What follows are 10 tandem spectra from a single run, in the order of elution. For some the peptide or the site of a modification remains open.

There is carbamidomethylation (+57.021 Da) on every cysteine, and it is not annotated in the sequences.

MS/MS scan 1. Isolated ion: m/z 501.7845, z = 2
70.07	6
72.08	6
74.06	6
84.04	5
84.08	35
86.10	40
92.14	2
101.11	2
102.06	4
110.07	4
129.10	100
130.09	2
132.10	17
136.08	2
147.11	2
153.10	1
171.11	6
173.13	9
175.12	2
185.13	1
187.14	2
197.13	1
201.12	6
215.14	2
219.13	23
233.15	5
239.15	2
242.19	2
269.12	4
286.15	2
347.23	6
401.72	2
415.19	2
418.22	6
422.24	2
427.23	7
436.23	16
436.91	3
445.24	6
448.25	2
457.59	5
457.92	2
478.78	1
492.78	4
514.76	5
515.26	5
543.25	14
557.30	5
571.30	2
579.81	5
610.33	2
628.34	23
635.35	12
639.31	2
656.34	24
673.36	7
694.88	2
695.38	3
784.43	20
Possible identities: {"LYHEIISK": "speculative"}
Explained peaks: 147.11: y1 +K; 347.23: y3 +IS; 445.24: y7^2; 543.25: b4; 656.34: b5 +I; 129.10: y1-H2O; 130.09: y1-NH3; 436.23: y7-H2O^2; 515.26: a4; 628.34: a5; 492.78: prec-H2O^2; 84.04: Imm-E-H2O; 84.08: Imm-K-NH3; 86.10: Imm-L/I; 101.11: Imm-K; 102.06: Imm-E; 110.07: Imm-H; 136.08: Imm-Y

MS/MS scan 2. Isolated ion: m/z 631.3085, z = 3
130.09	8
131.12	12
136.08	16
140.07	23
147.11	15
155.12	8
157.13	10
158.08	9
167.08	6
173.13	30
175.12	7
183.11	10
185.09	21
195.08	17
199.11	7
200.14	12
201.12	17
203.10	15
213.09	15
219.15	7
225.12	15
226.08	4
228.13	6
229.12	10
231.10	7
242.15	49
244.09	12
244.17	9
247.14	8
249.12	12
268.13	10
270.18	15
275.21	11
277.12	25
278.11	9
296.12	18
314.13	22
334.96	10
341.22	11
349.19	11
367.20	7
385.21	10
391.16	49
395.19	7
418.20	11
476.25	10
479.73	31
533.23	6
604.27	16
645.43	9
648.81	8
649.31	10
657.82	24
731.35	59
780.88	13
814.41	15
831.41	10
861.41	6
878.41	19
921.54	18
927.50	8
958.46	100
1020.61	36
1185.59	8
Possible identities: unknown

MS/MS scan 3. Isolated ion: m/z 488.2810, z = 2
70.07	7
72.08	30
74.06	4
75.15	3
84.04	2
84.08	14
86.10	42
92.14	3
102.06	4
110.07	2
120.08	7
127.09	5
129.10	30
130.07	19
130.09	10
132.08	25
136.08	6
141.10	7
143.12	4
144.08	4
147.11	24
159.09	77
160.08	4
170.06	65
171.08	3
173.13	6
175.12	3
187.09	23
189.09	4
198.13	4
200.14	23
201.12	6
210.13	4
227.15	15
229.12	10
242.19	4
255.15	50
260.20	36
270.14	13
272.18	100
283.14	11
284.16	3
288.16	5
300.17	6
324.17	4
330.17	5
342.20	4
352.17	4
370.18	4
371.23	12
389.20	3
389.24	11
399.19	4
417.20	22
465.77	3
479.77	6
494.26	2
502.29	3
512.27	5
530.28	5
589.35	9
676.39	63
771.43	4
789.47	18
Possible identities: unassigned

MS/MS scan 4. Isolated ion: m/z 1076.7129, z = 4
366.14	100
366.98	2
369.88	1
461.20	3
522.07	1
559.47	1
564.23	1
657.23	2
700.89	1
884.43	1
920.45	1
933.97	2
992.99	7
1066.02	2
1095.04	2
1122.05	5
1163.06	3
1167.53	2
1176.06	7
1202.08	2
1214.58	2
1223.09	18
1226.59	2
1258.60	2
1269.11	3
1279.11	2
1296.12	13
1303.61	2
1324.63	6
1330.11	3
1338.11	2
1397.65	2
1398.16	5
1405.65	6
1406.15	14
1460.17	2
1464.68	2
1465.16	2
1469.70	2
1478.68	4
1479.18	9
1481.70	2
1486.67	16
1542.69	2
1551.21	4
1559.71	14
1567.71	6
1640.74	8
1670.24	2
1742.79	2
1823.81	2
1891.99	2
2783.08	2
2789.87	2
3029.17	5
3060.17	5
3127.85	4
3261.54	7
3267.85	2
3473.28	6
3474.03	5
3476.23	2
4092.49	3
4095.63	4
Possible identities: none found

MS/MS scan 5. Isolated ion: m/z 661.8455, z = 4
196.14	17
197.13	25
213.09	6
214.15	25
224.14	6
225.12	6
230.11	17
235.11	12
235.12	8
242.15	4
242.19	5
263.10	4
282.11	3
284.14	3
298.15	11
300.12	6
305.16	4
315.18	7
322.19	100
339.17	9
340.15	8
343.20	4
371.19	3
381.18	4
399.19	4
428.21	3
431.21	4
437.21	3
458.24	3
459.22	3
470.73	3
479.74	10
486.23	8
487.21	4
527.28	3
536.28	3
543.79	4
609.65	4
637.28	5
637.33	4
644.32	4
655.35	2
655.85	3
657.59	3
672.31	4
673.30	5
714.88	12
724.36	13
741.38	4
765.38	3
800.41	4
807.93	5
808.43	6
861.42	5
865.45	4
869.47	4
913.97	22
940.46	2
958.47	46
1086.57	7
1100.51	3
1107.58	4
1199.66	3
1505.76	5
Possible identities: no reliable match

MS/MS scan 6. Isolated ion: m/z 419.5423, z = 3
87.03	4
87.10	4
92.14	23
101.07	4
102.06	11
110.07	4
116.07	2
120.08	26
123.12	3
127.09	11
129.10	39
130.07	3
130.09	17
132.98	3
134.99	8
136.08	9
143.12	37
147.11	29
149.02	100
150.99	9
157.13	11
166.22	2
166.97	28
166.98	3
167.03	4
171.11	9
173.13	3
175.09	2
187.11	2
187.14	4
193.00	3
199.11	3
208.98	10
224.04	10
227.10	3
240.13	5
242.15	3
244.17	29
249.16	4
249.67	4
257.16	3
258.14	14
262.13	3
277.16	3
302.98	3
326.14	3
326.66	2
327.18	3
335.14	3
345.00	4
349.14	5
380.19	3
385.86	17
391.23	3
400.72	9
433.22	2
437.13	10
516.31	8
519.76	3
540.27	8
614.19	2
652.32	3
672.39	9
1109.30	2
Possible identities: unassigned

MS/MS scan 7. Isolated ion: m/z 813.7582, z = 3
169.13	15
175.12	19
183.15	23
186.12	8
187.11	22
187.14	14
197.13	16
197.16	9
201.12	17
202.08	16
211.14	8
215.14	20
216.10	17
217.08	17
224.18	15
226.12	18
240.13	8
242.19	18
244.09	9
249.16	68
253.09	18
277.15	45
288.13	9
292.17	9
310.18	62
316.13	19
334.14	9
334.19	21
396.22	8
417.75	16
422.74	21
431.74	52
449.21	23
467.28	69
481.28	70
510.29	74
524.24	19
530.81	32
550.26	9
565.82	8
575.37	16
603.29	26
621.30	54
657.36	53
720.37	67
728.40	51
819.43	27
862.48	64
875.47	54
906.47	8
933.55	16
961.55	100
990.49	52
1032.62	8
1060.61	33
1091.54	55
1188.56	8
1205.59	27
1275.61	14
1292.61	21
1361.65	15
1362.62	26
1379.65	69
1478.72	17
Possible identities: unidentified

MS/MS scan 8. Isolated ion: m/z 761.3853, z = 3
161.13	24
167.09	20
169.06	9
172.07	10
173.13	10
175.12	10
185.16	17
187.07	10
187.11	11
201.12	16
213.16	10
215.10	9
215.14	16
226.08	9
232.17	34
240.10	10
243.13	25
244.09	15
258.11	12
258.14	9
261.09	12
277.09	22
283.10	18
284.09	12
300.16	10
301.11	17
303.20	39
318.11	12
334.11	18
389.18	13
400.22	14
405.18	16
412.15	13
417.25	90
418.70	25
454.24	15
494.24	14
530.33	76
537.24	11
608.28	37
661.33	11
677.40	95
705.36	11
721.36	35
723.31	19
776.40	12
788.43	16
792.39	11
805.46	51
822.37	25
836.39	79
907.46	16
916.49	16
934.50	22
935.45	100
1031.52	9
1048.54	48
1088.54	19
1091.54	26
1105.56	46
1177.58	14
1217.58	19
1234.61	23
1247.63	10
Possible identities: not identified

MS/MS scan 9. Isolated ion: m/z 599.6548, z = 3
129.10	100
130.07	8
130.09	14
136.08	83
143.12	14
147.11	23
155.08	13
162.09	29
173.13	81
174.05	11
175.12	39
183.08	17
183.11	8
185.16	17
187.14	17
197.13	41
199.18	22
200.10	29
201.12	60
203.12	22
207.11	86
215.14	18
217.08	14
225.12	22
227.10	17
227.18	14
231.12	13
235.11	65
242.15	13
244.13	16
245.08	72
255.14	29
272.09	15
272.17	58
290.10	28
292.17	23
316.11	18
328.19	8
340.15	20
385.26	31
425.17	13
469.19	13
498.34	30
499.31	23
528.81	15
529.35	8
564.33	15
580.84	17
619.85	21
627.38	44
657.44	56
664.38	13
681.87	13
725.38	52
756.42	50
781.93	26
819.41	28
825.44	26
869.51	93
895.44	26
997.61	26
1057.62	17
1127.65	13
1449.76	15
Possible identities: not identified

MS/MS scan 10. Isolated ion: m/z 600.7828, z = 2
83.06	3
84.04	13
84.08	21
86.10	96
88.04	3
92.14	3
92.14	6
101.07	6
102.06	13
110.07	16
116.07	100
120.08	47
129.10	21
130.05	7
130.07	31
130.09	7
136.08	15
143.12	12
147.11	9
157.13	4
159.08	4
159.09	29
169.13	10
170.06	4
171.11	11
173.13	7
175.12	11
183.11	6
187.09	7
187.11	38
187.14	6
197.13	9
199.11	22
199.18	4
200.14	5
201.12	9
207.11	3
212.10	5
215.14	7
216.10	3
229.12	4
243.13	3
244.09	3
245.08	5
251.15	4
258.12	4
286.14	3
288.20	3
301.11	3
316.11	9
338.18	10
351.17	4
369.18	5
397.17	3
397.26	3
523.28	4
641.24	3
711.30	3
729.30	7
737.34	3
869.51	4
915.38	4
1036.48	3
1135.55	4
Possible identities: {"QDGIDEAWVAP": "good"}
Monoisotopic mass: 1199.5459 Da; Backbone bonds with an ion: 6 of 10; Species: Roseburia intestinalis; Order not shown by the fragments: Q1-D2, I4-A7
Explained peaks: 116.07: y1 +P; 187.11: y2 +A; 244.09: b2 +QD; 301.11: b3 +G; 729.30: b7; 915.38: b8 +W; 397.17: b4-NH3; 641.24: b6-NH3; 711.30: b7-H2O; 101.07: a1; 216.10: a2; 143.12: GI-CO internal; 171.11: GI internal; 201.12: ID-CO internal; 229.12: ID internal; 245.08: DE internal; 258.12: AW internal; 286.14: DGI internal; 316.11: DEA internal; 84.04: Imm-E-H2O; 86.10: Imm-L/I; 88.04: Imm-D; 102.06: Imm-E; 159.09: Imm-W

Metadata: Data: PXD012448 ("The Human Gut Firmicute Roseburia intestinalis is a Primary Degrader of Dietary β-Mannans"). The analysed material came from Roseburia intestinalis L1-82. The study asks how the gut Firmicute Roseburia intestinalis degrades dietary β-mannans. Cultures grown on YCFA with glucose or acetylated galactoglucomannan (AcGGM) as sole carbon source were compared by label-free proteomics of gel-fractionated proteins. Mid-exponential cultures; bead-beating lysis, TCA precipitation, SDS-PAGE cut into five slices, in-gel tryptic digestion, C18 ZipTip desalting; nanoLC-MS/MS on Q Exactive; MaxQuant label-free quantification. Sample conditions: strain: L1-82; genome: PRJNA30005; medium: YCFA with 0.5% acetylated galactoglucomannan; time: mid-exponential phase. The protease here was trypsin. Which instrument and fragmentation? Q Exactive and HCD.